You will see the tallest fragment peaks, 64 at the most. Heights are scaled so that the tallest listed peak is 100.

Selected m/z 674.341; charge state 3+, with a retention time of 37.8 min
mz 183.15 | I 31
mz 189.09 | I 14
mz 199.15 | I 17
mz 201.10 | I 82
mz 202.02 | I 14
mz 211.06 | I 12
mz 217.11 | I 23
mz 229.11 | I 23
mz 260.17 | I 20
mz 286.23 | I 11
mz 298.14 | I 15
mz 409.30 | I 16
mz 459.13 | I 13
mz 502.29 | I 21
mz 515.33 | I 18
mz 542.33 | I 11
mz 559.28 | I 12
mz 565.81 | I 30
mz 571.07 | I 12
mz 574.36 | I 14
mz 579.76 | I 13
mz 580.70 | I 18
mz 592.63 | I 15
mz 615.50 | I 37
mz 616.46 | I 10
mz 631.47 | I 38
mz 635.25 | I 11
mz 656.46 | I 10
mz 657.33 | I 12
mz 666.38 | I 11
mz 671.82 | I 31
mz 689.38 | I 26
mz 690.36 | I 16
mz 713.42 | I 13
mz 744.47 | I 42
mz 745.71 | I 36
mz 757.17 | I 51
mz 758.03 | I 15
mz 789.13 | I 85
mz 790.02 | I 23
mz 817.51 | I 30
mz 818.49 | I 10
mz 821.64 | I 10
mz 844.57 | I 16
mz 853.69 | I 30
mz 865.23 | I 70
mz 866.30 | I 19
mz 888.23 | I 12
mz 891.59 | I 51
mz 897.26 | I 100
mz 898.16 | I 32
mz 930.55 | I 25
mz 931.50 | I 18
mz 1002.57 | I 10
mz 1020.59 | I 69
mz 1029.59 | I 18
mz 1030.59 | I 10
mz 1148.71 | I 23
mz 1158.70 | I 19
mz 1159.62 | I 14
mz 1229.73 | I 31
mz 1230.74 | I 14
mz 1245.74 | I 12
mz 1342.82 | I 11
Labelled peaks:
ion	m/z
y2 +LK	260.17
y5 +ANE	574.36
y6 +D	689.38
y7 +K	817.51
y7++	409.30
y8 +L	930.55
y9 +V	1029.59
y9++	515.33
y10 +E	1158.70
y10++	579.76
y11 +A	1229.73
y11++	615.50
y12 +L	1342.82
y12++	671.82
y14++ +SM[Oxidation]	789.13
y15++ +E	853.69
y16++ +S	897.26
y17+++ +V	631.47
b2 +EV	229.11
y15-H2O++	844.57
b2-H2O	211.06
b3-H2O	298.14
a2	201.10
y7 M+1	818.49
y8 M+1	931.50
y9 M+1	1030.59
y10 M+1	1159.62
y11 M+1	1230.74
Rank 1: EVSESM[Oxidation]LAEVLKDANELK
Conf.: 0.99
Matched intensity: 49%
Bonds covered: 13 of 17
Observed mass: 2020.001 Da
Order not shown by the fragments: S5-M6, A14-E16, L17-K18

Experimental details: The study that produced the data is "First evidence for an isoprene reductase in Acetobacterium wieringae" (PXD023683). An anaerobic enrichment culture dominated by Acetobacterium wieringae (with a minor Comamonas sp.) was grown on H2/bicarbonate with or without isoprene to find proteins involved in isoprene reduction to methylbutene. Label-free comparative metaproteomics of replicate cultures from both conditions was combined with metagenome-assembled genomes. Sample details: organism: enrichment culture (Acetobacterium wieringae and Comamonas sp.); material: cells; medium: H2/bicarbonate minimal medium; treatment: no isoprene; time: 10 days. Protein digestion was performed with trypsin. Mass spectrometer: Orbitrap Fusion Lumos. Fragmentation method: HCD. The fragment scans are low resolution (about ±0.5 m/z).